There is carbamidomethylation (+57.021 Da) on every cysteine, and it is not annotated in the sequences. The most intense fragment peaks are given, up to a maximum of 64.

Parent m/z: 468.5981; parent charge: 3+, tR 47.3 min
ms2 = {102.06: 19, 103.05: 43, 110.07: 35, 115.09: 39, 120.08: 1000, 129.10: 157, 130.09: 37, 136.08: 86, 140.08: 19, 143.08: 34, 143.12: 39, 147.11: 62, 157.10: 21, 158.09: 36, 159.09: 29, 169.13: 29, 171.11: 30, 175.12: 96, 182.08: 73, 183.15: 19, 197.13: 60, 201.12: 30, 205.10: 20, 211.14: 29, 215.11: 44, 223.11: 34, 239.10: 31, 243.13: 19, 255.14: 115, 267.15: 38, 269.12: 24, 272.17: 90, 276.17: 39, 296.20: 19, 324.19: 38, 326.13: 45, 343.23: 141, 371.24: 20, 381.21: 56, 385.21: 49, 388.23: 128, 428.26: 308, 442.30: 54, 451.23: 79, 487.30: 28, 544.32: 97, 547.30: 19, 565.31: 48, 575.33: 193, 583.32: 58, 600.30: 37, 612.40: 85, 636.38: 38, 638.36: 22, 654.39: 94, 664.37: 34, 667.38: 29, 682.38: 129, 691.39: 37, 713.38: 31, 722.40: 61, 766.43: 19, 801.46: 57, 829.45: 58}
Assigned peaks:
ion	m/z
y1	175.12
y2	272.17
y3	371.24
y4	428.26
y5	575.33
y6	722.40
b5	583.32
b6	682.38
b7	829.45
y1-NH3	158.09
y2-NH3	255.14
b5-H2O	565.31
b6-H2O	664.37
a1	102.06
a2	201.12
a6	654.39
a7	801.46
internal GV-CO	129.10
internal GV	157.10
internal VP-CO	169.13
internal VP	197.13
internal FG	205.10
immonium F	120.08
Peptide matches:
  EVRPTVFFGVPR (99%)
Mods: none | Precursor error: +0.2 ppm | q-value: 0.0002 | Species: Phaeodactylum tricornutum | Observed mass: 1402.772 Da | Order not fixed by the main ion series: E1-T5

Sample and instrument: Derived from Phaeodactylum tricornutum. The study follows the in vivo localisation of fluorescently tagged iron starvation induced proteins in the diatom Phaeodactylum tricornutum under different iron sources and iron status. A global proteomic analysis compared iron-deficient cells with iron-deficient cells exposed to the siderophore-analogue gallium-desferrichrome (Ga(III)-DFCH) to identify cellular responses to siderophores. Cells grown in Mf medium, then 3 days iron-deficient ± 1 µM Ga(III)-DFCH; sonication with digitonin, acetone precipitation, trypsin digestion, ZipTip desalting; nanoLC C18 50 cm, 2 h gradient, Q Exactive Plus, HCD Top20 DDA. Recorded for this sample: material: cells. Proteins were digested with trypsin. Acquired on Q Exactive Plus.